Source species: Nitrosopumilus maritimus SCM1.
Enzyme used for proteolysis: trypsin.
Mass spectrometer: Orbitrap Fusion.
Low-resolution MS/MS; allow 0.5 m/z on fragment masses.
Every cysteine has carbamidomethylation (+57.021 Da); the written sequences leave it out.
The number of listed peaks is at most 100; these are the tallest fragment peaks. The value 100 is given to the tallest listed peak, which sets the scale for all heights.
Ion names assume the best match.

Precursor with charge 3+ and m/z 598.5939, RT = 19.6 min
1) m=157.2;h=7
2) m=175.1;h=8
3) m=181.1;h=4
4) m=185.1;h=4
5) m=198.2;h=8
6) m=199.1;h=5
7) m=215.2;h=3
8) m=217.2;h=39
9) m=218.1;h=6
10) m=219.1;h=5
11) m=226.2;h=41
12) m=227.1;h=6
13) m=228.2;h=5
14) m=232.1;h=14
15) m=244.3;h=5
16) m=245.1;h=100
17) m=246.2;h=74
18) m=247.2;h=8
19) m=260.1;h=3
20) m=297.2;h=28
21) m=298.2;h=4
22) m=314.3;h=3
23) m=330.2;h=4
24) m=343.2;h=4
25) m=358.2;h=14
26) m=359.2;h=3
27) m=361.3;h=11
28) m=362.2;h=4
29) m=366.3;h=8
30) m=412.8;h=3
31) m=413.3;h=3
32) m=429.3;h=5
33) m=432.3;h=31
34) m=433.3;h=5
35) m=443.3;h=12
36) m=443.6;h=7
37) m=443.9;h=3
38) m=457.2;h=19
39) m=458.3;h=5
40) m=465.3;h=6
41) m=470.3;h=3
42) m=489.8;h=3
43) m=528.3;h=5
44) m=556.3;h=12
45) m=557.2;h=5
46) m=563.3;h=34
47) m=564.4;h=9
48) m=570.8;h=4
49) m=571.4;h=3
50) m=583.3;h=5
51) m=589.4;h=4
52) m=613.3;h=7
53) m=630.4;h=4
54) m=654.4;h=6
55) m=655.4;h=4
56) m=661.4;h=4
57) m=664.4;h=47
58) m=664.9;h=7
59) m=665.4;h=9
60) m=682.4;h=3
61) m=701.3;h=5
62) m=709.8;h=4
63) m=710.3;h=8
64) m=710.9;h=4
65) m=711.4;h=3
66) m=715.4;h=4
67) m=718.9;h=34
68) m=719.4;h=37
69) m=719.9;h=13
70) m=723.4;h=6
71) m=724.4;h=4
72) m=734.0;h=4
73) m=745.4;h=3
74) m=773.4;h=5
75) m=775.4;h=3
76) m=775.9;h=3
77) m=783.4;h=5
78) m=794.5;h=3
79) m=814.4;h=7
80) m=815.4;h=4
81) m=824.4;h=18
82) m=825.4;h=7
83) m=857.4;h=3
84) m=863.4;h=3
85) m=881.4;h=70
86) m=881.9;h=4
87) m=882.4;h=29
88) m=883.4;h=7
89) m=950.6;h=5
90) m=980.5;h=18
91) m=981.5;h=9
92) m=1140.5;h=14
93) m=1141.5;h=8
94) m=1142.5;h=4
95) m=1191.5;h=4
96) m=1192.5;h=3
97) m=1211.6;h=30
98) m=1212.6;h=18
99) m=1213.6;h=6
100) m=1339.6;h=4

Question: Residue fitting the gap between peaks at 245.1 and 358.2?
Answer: The observed gap, 113.1, agrees with the residue mass of leucine or isoleucine (L/I), 113.1.

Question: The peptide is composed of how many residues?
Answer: It contains 16 residues.

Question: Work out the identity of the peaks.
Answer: 157.2 = y(1)-H2O | 175.1 = y(1) | 217.2 = a(2) | 245.1 = b(2) | 246.2 = y(2) | 330.2 = a(3) | 358.2 = b(3) | 359.2 = b(3) iso1 | 361.3 = y(3) | 362.2 = y(3) iso1 | 432.3 = y(4) | 433.3 = y(4) iso1 | 457.2 = b(8) 2+ | 563.3 = y(5) | 564.4 = y(5) iso1 | 570.8 = y(10) 2+ | 583.3 = b(5) | 654.4 = b(6) | 664.4 = y(6) | 718.9 = y(13) 2+ | 814.4 = b(7) | 815.4 = b(7) iso1 | 824.4 = y(7) | 825.4 = y(7) iso1 | 881.4 = y(8) | 980.5 = y(9) | 981.5 = y(9) iso1 | 1140.5 = y(10) | 1141.5 = y(10) iso1 | 1211.6 = y(11) | 1212.6 = y(11) iso1 | 1339.6 = y(12)

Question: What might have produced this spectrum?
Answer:
* DEIPQACVGCTMADAR | almost certain